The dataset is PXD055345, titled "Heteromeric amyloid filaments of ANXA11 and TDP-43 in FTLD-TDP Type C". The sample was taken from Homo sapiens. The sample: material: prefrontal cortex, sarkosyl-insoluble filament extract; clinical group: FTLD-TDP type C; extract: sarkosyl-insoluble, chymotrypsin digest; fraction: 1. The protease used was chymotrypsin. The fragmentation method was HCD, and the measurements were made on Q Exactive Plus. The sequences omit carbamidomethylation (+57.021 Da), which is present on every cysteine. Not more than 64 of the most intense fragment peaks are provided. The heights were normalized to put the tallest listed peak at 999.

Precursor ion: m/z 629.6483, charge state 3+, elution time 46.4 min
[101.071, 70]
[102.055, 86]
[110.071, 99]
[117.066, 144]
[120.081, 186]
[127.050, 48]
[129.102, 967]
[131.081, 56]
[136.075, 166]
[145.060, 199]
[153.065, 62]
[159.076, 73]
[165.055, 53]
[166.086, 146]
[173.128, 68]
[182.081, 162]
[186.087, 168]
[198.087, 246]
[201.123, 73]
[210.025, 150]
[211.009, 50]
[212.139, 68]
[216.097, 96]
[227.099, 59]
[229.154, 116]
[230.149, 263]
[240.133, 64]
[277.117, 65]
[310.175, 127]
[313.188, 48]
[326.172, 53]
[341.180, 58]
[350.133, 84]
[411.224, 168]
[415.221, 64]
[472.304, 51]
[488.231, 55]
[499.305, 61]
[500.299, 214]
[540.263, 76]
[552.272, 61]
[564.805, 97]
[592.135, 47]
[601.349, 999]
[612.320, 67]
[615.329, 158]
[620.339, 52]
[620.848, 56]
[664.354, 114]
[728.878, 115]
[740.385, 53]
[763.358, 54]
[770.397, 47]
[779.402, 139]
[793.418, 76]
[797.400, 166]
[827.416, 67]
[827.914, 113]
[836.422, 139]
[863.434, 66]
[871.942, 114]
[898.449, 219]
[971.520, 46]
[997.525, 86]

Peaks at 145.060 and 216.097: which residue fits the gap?
That is a gap of 71.037, so it matches alanine (A) (residue mass 71.037).

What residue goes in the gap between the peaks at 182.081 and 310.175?
The spacing of 128.094 matches lysine (K), whose residue mass is 128.095.

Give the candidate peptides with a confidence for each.
GSANTETTKVTGSLETKY (very strong)

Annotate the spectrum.
198.087 b3-18, 898.449 y8, 145.060 b2, 411.224 y3, 136.075 imm(Y), 797.400 y7, 182.081 y1, 117.066 a2, 836.422 y15^2+, 779.402 y14^2+, 310.175 y2, 728.878 y13^2+, 664.354 y12^2+, 871.942 y16^2+, 827.914 y15-17^2+, 216.097 b3, 102.055 imm(E), 997.525 y9, 540.263 y4, 827.416 y15-18^2+, 863.434 y16-17^2+, 740.385 y6, 127.050 b2-18, 770.397 y14-18^2+

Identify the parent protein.
Non-selective voltage-gated ion channel VDAC1 (VDAC1, P21796), residues 45 to 62.

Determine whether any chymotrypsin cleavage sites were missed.
1 found, after L14.

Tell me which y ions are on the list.
y1, y2, y3, y4, y6, y7, y8, y9, y12, y13, y14, y15 and y16.